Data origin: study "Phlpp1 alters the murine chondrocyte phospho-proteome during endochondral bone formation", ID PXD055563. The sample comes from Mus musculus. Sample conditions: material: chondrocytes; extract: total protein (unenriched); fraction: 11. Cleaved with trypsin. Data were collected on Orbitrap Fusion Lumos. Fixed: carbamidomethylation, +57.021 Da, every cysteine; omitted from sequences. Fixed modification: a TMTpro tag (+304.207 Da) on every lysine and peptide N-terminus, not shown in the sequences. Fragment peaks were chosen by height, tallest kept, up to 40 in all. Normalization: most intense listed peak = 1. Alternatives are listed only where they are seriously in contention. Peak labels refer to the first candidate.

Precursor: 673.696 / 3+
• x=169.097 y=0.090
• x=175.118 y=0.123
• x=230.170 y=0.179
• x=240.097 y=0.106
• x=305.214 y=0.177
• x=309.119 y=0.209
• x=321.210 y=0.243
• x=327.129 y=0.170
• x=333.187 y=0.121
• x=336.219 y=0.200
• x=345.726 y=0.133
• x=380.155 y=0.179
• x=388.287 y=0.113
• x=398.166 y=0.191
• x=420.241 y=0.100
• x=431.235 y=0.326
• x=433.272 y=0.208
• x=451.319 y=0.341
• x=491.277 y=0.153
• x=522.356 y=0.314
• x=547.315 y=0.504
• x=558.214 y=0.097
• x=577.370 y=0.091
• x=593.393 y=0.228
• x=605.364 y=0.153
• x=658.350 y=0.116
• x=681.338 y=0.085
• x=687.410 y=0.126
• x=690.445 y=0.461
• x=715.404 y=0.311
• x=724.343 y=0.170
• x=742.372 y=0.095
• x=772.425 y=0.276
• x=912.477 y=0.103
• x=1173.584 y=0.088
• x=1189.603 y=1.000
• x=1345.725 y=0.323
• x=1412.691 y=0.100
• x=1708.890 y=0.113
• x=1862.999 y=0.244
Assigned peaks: {"451.319": "y_1 +K", "522.356": "y_2 +A", "593.393": "y_3 +A", "690.445": "y_4 +P", "345.726": "y_4++", "433.272": "b_1 +Q", "547.315": "b_2 +N", "715.404": "b_4 +PA", "772.425": "b_5 +G", "687.410": "a_4", "327.129": "int(GGDP)", "305.214": "intact tag"}
Peptide: QNPAGPGSSGGDPAAK - 99%
Molecular formula: C73[13C]14H141N21[15N]4O29 | Bonds covered: 8 of 15 | Source protein: PRKC apoptosis WT1 regulator protein (Pawr, Q925B0) | Protein positions: 31-46 | Species: Mus musculus | Observed mass: 2018.066 Da